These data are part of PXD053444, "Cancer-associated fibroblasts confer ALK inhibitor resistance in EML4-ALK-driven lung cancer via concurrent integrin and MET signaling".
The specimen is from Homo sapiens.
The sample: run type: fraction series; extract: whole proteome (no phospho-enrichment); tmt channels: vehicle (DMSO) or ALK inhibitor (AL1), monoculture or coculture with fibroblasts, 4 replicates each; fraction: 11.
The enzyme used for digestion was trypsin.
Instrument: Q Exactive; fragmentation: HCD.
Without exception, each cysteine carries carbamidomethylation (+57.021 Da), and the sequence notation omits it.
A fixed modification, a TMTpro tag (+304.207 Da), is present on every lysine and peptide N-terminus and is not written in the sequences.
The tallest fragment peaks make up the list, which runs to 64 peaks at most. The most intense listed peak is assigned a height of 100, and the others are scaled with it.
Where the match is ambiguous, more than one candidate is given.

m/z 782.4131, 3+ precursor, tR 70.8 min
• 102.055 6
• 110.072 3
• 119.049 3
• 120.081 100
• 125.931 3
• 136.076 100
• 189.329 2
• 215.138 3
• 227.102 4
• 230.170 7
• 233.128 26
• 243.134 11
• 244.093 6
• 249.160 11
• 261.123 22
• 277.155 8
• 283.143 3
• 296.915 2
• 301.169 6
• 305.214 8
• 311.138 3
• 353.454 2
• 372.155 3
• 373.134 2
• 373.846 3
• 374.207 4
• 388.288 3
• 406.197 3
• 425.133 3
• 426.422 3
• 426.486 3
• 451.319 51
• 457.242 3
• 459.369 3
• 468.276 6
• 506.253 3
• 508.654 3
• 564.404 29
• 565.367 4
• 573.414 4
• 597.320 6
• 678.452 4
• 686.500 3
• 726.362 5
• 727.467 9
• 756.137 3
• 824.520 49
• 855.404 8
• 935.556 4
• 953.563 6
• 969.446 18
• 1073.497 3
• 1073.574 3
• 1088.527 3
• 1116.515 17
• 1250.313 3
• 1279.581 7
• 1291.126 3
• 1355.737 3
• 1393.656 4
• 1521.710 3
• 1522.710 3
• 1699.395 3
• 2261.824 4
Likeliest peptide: YEEENFYLEPYLK
Assignment confidence: 0.99
Precursor mass error: +2.2 ppm
Species: Homo sapiens
Order not fixed by the main ion series: none
Ions assigned:
• 102.055 6 (E immonium)
• 110.072 3 (?)
• 119.049 3 (?)
• 120.081 100 (F immonium)
• 125.931 3 (?)
• 136.076 100 (Y immonium)
• 189.329 2 (?)
• 215.138 3 (internal LE-CO)
• 227.102 4 (internal EP)
• 230.170 7 (?)
• 233.128 26 (internal PY-CO)
• 243.134 11 (internal LE)
• 244.093 6 (internal EN)
• 249.160 11 (internal YL-CO)
• 261.123 22 (internal PY)
• 277.155 8 (internal YL)
• 283.143 3 (internal FY-CO)
• 296.915 2 (?)
• 301.169 6 (?)
• 305.214 8 (tag ion)
• 311.138 3 (internal FY)
• 353.454 2 (?)
• 372.155 3 (?)
• 373.134 2 (internal EEN)
• 373.846 3 (?)
• 374.207 4 (internal PYL)
• 388.288 3 (?)
• 406.197 3 (internal YLE)
• 425.133 3 (?)
• 426.422 3 (?)
• 426.486 3 (?)
• 451.319 51 (y1)
• 457.242 3 (?)
• 459.369 3 (?)
• 468.276 6 (b1)
• 506.253 3 (?)
• 508.654 3 (?)
• 564.404 29 (y2)
• 565.367 4 (?)
• 573.414 4 (?)
• 597.320 6 (b2)
• 678.452 4 (?)
• 686.500 3 (?)
• 726.362 5 (b3)
• 727.467 9 (y3)
• 756.137 3 (?)
• 824.520 49 (y4)
• 855.404 8 (b4)
• 935.556 4 (y5-H2O)
• 953.563 6 (y5)
• 969.446 18 (b5)
• 1073.497 3 (?)
• 1073.574 3 (?)
• 1088.527 3 (a6)
• 1116.515 17 (b6)
• 1250.313 3 (?)
• 1279.581 7 (b7)
• 1291.126 3 (?)
• 1355.737 3 (?)
• 1393.656 4 (?)
• 1521.710 3 (b9)
• 1522.710 3 (b9 isotope)
• 1699.395 3 (?)
• 2261.824 4 (?)